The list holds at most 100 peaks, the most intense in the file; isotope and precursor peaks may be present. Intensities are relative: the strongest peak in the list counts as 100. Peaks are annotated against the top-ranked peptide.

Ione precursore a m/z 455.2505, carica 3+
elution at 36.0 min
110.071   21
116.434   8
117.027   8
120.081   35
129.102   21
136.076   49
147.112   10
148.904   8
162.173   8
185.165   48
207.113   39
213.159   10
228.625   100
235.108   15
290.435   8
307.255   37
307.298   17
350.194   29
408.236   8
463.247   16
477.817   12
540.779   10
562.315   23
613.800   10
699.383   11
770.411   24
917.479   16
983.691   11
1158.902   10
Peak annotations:
110.07 imm. H
120.08 imm. F
129.10 y(1)-H2O
136.08 imm. Y
147.11 y(1)
185.17 a(2)
207.11 int(AY-CO)
213.16 b(2)
235.11 int(AY)
350.19 y(7)²⁺
463.25 y(5)
540.78 y(10)²⁺
562.32 y(6)
699.38 y(7)
770.41 y(8)
917.48 y(9)
Candidates, best first:
  VIAYFAHVGATSK, 0.99
Molecular formula: C64H98N16O17
Matched intensity: 61%
Backbone bonds with an ion: 8 of 12
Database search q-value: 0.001
Precursor neutral mass: 1362.730 Da
Order not fixed by the main ion series: V1-I2, G9-S12

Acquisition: Taxon: Ixodes ricinus. The study asks whether mouse blood proteins taken up by Ixodes ricinus larvae persist through moulting into nymphs and during later starvation, which is relevant to alpha-Gal sensitisation by ticks. Larvae were fed on mice and moulted into nymphs, and pooled nymphs were analysed at 0, 10 and 20 weeks of starvation. Unfed larvae served as the negative control. Recorded for this sample: material: whole tick protein extract (pooled ticks). The protease used was trypsin. Data were collected with HCD fragmentation on Q Exactive HF.